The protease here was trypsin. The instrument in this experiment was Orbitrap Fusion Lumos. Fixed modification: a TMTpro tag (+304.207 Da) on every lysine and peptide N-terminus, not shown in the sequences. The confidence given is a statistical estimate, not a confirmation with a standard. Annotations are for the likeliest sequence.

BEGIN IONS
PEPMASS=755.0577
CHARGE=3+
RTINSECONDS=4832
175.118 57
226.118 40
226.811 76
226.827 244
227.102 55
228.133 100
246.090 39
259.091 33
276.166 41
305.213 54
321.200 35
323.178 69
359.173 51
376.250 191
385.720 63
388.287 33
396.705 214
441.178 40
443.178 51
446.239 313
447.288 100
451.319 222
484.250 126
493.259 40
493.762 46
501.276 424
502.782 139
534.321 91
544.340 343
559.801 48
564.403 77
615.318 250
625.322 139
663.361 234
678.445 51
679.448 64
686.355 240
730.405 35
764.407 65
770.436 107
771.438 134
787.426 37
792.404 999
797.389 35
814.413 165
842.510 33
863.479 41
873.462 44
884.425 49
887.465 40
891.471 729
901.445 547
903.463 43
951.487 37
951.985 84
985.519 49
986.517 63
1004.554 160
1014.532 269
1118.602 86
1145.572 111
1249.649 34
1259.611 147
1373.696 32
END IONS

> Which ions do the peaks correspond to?
175.118 (y1); 276.166 (y2); 501.276 (y4); 615.318 (y5); 686.355 (y6); 814.413 (y7); 901.445 (y8); 1014.532 (y9); 1145.572 (y10); 1259.611 (y11); 376.250 (b1); 447.288 (b2); 534.321 (b3); 663.361 (b4); 792.404 (b5); 891.471 (b6); 1004.554 (b7); 1118.602 (b8); 484.250 (y4-NH3); 797.389 (y7-NH3); 884.425 (y8-NH3); 873.462 (b6-H2O); 764.407 (a5); 863.479 (a6); 226.118 (int PQ); 228.133 (int IN); 246.090 (int NM); 259.091 (int EE); 359.173 (int INM); 305.213 (cleaved tag)

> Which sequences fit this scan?
AASEEVINMLSQANPQTR
Reliability: 0.99
Next best: none

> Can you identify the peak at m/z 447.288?
m/z 447.288 is assigned as b2, that is, the first 2 residues (AA), charge 1+.

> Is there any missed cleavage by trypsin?
Count: 0.

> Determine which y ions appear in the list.
y1, y2, y4, y5, y6, y7, y8, y9, y10 and y11.

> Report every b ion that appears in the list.
b1, b2, b3, b4, b5, b6, b7 and b8.